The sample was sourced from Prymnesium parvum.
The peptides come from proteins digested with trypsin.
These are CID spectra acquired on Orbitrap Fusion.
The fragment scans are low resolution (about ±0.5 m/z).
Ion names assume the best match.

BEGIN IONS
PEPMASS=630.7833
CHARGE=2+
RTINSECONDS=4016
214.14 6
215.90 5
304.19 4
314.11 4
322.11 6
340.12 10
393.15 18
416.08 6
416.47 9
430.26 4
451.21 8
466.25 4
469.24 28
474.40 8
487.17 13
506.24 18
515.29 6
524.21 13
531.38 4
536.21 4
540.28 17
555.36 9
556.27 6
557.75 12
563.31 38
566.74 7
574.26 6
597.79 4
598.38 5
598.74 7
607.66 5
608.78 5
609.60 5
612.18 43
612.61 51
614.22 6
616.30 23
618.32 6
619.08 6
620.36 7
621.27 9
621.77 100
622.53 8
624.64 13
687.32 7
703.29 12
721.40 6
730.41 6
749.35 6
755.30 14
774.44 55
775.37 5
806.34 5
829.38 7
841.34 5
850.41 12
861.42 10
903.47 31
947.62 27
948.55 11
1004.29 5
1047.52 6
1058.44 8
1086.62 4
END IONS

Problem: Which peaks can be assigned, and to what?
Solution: 621.77 [prec-H2O++] | 774.44 [y6] | 903.47 [y7] | 469.24 [b6-H2O] | 616.30 [b7-H2O] | 393.15 [y3] | 540.28 [y4] | 487.17 [b6] | 557.75 [y10-H2O++] | 703.29 [b8-H2O] | 850.41 [b9-H2O] | 340.12 [b5-H2O] | 1058.44 [a11] | 566.74 [y10++] | 721.40 [b8] | 322.11 [y2] | 775.37 [y6 13C] | 304.19 [y2-H2O] | 1086.62 [b11] | 531.38 [y9++]

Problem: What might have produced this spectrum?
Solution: AGAGTEFSFAM(ox)R - very strong, 98%

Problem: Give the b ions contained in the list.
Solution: b6, b8 and b11.

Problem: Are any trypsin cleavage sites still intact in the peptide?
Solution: No, none.

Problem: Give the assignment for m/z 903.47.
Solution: m/z 903.47 is y7: the last 7 residues (EFSFAMR), charge 1+.